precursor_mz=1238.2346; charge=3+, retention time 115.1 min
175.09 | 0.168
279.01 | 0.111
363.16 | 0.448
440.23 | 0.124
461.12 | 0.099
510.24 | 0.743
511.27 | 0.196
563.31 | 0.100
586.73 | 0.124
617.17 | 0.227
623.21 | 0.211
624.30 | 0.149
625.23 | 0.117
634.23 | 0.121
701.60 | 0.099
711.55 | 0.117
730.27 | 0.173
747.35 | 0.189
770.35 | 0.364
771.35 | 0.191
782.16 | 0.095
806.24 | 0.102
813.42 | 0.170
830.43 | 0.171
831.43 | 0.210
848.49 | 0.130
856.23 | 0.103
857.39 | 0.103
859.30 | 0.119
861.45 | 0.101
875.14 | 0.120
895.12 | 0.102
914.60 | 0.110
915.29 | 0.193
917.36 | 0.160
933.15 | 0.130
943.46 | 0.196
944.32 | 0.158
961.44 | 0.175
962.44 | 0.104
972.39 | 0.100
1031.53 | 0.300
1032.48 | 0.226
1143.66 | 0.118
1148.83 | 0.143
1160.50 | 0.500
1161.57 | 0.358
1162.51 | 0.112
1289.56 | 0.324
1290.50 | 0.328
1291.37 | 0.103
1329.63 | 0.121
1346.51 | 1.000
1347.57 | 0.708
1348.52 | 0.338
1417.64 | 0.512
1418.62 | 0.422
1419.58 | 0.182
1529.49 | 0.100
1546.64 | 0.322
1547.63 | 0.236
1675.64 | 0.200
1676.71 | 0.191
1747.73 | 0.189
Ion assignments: [(175.09, "y1"), (279.01, "b2"), (363.16, "y3"), (510.24, "y4"), (511.27, "y4 iso1"), (563.31, "b5"), (617.17, "b6-NH3"), (623.21, "y5"), (634.23, "b6"), (730.27, "b7-NH3"), (747.35, "b7"), (770.35, "y6"), (771.35, "y6 iso1"), (830.43, "b8-H2O"), (831.43, "b8-NH3"), (848.49, "b8"), (917.36, "y7"), (943.46, "b9-H2O"), (961.44, "b9"), (962.44, "b9 iso1"), (1031.53, "y8"), (1032.48, "y8 iso1"), (1148.83, "b22++"), (1160.50, "y9"), (1161.57, "y9 iso1"), (1289.56, "y10"), (1290.50, "y10 iso1"), (1329.63, "y11-NH3"), (1346.51, "y11"), (1347.57, "y11 iso1"), (1417.64, "y12"), (1418.62, "y12 iso1"), (1546.64, "y13"), (1547.63, "y13 iso1"), (1675.64, "y14 or b31++")]
Peptide: FMLNGALTIGTMDGANVEMAEEAGEENFFIFGMR (99%)
Formula: C162H246N40O52S4
Calculated mass: 3711.6718 Da
Precursor mass error: +2.7 ppm
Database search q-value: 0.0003
Residues whose order the peaks leave open: F1-M2, L3-G5, G10-E21, G32-M33

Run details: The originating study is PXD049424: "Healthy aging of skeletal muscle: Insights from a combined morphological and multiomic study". The sample derives from Homo sapiens. enzyme=trypsin. Instrument used: Orbitrap Fusion Lumos. Fragmentation used: HCD. Low-resolution MS/MS; allow 0.5 m/z on fragment masses.